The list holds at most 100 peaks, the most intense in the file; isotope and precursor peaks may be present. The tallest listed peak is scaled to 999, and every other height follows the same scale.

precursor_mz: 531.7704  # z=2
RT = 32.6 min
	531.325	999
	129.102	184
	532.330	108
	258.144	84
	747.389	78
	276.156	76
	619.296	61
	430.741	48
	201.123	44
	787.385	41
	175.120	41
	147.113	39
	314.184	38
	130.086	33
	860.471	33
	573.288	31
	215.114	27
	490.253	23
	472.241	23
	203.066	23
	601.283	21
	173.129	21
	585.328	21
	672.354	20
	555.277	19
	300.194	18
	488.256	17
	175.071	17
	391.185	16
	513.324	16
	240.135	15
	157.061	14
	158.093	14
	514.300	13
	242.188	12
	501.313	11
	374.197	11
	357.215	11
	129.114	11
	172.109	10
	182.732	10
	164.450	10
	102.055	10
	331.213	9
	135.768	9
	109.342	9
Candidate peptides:
1) SDLKEVDEK - high, 99%
Chemical formula: C44H75N11O19
Theoretical neutral mass: 1061.5241 Da
Precursor error: +2.0 ppm
Intensity explained: 39%
Bond coverage: 8 of 8
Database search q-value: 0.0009
Protein match: Large ribosomal subunit protein uL24m (MRPL40, P36534)
Residues: 44-52
Organism: Saccharomyces cerevisiae
Residues whose order the peaks leave open: none
Peak annotations: y1+ (147.113), y2+ (276.156), y3+ (391.185), y4+ (490.253), y5+ (619.296), y6+ (747.389), y6++ (374.197), y7+ (860.471), y7++ (430.741), y8++ (488.256), b2+ (203.066), b5+ (573.288), b6+ (672.354), b7+ (787.385), y1-H2O+ (129.102), y1-NH3+ (130.086), y2-H2O+ (258.144), y4-H2O+ (472.241), y5-H2O+ (601.283), b5-H2O+ (555.277), a2+ (175.071), LK internal (242.188), DLK internal (357.215), Imm-E (102.055)

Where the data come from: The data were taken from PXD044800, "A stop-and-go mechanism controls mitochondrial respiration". Source organism: Saccharomyces cerevisiae. The sample: material: mitochondria. The digesting enzyme was trypsin. Measurements were performed with Orbitrap Exploris 480 as the instrument.